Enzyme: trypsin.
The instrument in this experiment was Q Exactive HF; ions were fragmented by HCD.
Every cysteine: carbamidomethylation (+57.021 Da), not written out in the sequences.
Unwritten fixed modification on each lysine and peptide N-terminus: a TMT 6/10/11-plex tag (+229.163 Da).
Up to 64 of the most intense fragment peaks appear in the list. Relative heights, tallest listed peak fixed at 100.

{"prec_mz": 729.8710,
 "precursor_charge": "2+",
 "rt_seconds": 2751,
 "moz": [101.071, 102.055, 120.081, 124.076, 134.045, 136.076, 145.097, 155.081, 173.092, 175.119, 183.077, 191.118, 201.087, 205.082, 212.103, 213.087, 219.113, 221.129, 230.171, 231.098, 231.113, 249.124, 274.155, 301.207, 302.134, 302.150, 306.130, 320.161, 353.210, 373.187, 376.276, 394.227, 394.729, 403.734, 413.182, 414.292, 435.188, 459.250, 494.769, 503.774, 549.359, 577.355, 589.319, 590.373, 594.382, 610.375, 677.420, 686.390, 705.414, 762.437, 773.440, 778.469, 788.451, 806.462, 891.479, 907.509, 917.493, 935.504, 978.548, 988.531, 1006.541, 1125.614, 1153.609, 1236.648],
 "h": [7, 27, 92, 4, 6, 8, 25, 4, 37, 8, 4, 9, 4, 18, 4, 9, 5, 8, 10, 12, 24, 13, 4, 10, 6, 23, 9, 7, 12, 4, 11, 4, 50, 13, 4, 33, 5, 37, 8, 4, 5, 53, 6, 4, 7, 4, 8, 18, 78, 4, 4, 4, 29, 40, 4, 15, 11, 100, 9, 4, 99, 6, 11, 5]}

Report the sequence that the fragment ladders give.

The precursor, m/z 729.8710 with charge state 2+, has neutral mass 1457.727 Da.

y series from the C-terminal end, starting value H2O + H+ (19.018):
y1 134.045: +115.027 = D
y2 205.082: +71.037 = A
y3 306.130: +101.048 = T
Whole peptide (MH+) minus the last y ion: 1152.60 = residues not identified by this step

b series, reading in from the N-terminus, initial value a proton (1.007):
b1 301.207: +300.200 = A with the terminal +229.16
b2 414.292: +113.085 = L/I
b3 577.355: +163.063 = Y
b4 705.414: +128.059 = Q
b5 806.462: +101.048 = T
b6 935.504: +129.042 = E
b7 1006.541: +71.037 = A
b8 1153.609: +147.068 = F
Interval from the last b ion to the full peptide (MH+ less H2O): 287.12 = possibly T + W (order not shown)

Matched peptide: ALYQTEAFTAD. Calculated mass: 1457.724 Da. Telling L from I takes more than these masses.

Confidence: 99%
Peak assignments:
imm. Q: 101.071
imm. E: 102.055
imm. F: 120.081
y1: 134.045
imm. Y: 136.076
TA-CO internal: 145.097
TA-H2O internal: 155.081
TA internal: 173.092
EA-H2O internal: 183.077
AF-CO internal: 191.118
EA internal: 201.087
y2: 205.082
TE-H2O internal: 213.087
AF internal: 219.113
FT-CO internal: 221.129
whole tag: 230.171
TE internal: 231.098
FT-H2O internal: 231.113
FT internal: 249.124
b1: 301.207
TEA internal: 302.134
AFT-H2O internal: 302.150
y3: 306.130
AFT internal: 320.161
b2: 414.292
y4-H2O: 435.188
a3: 549.359
b3: 577.355
a4: 677.420
b4: 705.414
a5: 778.469
b5-H2O: 788.451
b5: 806.462
a6: 907.509
b6-H2O: 917.493
b6: 935.504
a7: 978.548
b7-H2O: 988.531
b7: 1006.541
a8: 1125.614
b8: 1153.609
b9-H2O: 1236.648